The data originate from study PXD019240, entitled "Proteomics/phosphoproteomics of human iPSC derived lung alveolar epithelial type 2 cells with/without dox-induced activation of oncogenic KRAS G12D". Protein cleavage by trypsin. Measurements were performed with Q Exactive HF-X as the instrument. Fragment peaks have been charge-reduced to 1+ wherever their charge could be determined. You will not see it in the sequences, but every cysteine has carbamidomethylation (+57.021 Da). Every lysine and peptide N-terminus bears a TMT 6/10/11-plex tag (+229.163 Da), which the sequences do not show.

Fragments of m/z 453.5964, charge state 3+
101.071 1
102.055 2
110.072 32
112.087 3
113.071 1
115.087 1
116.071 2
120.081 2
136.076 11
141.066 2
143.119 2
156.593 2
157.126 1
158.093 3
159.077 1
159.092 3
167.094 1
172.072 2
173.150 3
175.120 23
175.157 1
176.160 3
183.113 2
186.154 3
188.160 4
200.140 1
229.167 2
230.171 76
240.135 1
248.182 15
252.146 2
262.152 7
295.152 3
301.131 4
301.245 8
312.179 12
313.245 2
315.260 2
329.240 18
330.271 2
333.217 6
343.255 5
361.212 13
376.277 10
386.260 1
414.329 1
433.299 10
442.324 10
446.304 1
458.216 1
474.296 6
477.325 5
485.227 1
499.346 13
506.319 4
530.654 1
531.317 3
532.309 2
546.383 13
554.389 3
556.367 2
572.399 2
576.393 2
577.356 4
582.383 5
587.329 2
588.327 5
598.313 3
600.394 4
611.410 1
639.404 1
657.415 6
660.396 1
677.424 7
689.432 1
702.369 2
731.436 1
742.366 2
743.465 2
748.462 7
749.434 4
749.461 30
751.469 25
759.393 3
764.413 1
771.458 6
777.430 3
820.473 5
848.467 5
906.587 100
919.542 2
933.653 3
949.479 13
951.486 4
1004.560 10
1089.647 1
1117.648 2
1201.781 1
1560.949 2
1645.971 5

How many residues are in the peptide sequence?
10 residues.

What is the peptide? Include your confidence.
VLGTGNLYHR
Est. probability: 0.99

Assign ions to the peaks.
  110.072 imm. H
  112.087 imm. R-NH3
  136.076 imm. Y
  156.593 y2^2+
  158.093 y1-NH3
  175.120 y1
  230.171 tag ion
  295.152 y2-NH3
  301.245 a1
  312.179 y2
  329.240 b1
  414.329 a2
  442.324 b2
  458.216 y3-NH3
  499.346 b3
  572.399 a4
  582.383 b4-H2O
  588.327 y4
  600.394 b4
  639.404 b5-H2O
  657.415 b5
  702.369 y5
  742.366 y6-NH3
  743.465 a6
  759.393 y6
  771.458 b6

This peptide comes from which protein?
Kinesin-like protein KIF14 (KIF14, Q15058), residues 248 to 257.

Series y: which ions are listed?
y1, y2, y4, y5 and y6.

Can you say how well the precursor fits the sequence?
The computed m/z is 453.5963; the error is therefore +0.3 ppm.

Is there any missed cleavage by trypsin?
No missed cleavages.